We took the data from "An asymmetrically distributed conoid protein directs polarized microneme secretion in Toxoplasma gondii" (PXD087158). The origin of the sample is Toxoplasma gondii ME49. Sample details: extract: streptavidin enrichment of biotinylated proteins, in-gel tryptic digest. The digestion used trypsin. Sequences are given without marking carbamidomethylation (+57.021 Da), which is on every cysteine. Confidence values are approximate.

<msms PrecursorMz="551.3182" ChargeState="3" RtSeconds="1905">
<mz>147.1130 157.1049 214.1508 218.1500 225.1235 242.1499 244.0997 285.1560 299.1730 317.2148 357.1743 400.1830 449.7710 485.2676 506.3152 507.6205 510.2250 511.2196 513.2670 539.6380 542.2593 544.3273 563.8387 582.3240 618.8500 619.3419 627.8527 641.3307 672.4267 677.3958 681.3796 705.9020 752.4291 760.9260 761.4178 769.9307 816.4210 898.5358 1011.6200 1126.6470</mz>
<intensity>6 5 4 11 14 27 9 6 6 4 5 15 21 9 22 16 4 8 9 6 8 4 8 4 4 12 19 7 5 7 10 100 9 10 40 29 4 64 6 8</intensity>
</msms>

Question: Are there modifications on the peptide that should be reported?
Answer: No modifications to list.

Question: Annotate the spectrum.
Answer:
147.1130 → y1 +K
218.1500 → y2 +A
317.2148 → y3 +V
898.5358 → y8
449.7710 → y8^2
1011.6200 → y9 +I
506.3152 → y9^2
1126.6470 → y10 +D
627.8527 → y11^2 +Q
677.3958 → y12^2 +V
705.9020 → y13^2 +G
769.9307 → y14^2 +Q
242.1499 → b2 +IQ
299.1730 → b3 +G
641.3307 → b6 +VQD
618.8500 → y11-H2O^2
619.3419 → y11-NH3^2
760.9260 → y14-H2O^2
761.4178 → y14-NH3^2
225.1235 → b2-NH3
285.1560 → internal QGV
357.1743 → internal QDI
400.1830 → internal GVQD
582.3240 → internal PEKQV

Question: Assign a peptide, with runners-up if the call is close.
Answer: IQGVQDIPEKQVVAK, probability 99%